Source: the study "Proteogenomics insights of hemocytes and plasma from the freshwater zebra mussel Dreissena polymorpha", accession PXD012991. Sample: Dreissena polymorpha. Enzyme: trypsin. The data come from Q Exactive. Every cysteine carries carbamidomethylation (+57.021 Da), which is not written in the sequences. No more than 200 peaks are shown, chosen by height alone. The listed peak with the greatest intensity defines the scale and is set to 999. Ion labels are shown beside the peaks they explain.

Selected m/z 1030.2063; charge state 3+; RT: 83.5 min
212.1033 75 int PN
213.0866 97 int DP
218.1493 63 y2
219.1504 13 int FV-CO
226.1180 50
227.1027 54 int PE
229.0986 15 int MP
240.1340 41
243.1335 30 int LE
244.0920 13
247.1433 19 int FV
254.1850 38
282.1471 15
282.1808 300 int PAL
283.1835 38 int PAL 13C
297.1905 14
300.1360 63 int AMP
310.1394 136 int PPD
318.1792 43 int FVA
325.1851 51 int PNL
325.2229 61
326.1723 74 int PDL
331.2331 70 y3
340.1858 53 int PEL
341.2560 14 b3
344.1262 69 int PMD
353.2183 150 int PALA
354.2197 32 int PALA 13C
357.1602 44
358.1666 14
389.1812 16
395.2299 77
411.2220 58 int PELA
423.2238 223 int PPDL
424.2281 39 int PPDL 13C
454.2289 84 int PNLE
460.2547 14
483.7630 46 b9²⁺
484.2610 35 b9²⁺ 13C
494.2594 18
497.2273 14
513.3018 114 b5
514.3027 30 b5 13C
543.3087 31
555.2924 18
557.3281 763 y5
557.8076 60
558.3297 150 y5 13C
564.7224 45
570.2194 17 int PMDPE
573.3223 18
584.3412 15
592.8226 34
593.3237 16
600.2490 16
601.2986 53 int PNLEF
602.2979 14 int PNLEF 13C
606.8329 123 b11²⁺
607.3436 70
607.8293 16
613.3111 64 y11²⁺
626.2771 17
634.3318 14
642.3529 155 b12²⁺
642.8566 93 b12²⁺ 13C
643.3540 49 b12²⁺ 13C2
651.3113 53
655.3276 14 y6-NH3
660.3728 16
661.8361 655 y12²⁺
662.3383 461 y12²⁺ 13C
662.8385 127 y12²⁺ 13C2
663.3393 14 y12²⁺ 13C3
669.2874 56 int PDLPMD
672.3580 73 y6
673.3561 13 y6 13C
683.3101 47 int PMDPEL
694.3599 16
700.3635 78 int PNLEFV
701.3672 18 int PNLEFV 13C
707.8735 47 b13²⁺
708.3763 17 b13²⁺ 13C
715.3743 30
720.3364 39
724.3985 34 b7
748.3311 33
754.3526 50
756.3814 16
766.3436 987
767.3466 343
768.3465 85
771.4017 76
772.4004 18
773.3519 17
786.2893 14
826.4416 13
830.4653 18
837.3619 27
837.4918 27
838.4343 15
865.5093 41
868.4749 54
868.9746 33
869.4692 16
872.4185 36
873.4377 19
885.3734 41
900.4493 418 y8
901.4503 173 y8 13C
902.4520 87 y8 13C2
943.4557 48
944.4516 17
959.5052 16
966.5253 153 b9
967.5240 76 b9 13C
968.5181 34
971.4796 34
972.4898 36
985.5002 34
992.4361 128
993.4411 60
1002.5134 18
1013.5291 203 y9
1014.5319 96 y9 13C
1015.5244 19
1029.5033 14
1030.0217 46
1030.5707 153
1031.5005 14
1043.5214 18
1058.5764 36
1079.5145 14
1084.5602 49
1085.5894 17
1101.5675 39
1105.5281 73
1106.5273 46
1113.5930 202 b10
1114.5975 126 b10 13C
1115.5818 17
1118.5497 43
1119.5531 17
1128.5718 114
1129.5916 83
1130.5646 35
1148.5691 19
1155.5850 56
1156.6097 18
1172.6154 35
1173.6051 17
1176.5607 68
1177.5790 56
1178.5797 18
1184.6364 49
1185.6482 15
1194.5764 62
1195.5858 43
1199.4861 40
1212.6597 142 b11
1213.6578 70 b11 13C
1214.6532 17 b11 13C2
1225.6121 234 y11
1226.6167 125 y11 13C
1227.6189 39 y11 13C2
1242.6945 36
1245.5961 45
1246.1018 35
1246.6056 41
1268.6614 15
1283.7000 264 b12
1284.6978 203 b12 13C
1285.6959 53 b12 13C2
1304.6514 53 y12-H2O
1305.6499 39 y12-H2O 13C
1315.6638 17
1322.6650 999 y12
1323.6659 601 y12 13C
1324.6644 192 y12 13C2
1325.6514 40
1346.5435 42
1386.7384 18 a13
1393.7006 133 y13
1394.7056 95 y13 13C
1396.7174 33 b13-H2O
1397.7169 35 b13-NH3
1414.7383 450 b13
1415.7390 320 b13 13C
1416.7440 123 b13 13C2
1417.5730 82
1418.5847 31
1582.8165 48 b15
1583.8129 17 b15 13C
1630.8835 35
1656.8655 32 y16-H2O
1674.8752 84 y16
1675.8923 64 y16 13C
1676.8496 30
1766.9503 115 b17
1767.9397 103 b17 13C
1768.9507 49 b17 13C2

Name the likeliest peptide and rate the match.
KLVGDPNLEFVAMPALAPPDLPMDPELAK, probability 99%